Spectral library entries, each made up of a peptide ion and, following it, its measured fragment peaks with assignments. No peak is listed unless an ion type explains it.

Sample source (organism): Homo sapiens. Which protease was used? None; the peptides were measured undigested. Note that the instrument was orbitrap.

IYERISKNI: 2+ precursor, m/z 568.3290
84.044 | 118 = Imm-E-H2O
84.081 | 247 = Imm-K-NH3
86.097 | 1000 = Imm-L/I
87.055 | 123 = Imm-N
102.055 | 99 = Imm-E
132.102 | 44 = y1
136.076 | 990 = Imm-Y
173.128 | 34 = IS-CO internal
201.123 | 51 = IS internal
229.118 | 118 = y2-NH3
246.144 | 95 = y2
249.160 | 255 = a2
277.154 | 68 = b2
445.757 | 67 = b7^2
493.776 | 87 = b8-H2O^2
562.295 | 46 = b4
675.377 | 34 = b5
762.414 | 104 = b6
842.463 | 31 = y7-NH3
859.507 | 159 = y7
890.505 | 772 = b7
987.526 | 237 = b8-NH3
1004.544 | 578 = b8
1005.534 | 449 = y8-NH3
1022.560 | 794 = y8
Confidence: near certain

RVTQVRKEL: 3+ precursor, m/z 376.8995
84.043 | 115 = Imm-E-H2O
84.081 | 84 = Imm-K-NH3
86.097 | 696 = Imm-L/I
101.071 | 37 = Imm-Q
102.055 | 58 = Imm-E
112.087 | 26 = Imm-R-NH3
132.102 | 135 = y1
228.181 | 32 = a2
239.148 | 25 = b2-NH3
243.134 | 38 = y2-H2O
256.177 | 62 = b2
357.223 | 61 = b3
490.295 | 26 = b8-H2O^2
528.310 | 18 = y4-NH3
545.339 | 38 = y4
584.346 | 24 = b5
644.405 | 37 = y5
740.449 | 207 = b6
851.524 | 146 = b7-NH3
868.546 | 607 = b7
979.575 | 33 = b8-H2O
980.571 | 101 = b8-NH3
997.573 | 484 = b8
1128.681 | 1000 = precursor
Confidence: near certain